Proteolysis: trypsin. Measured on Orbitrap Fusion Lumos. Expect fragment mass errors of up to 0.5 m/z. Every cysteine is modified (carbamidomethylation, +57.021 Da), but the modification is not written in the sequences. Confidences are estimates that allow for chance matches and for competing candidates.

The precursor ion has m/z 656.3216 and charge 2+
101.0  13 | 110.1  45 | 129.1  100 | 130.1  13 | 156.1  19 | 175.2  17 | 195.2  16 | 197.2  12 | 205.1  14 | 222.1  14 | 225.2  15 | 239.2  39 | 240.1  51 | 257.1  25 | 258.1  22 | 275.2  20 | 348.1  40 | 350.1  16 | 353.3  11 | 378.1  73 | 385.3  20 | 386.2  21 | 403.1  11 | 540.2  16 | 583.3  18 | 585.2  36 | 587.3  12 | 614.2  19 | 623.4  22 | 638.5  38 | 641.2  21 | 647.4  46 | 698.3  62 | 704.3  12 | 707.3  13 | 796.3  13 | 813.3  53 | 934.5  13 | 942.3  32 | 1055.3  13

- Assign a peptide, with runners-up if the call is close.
  KQLEDLSYCR
How sure: 0.99

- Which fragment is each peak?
  a1 101.0, y1 175.2, b2-H2O 239.2, b2-NH3 240.1, b2 257.1, b3-NH3 353.3, y4 585.2, b5 614.2, precursor-H2O^2 647.4, y5 698.3, b7-H2O or y6-NH3 796.3, y6 813.3, y7 942.3, y8 1055.3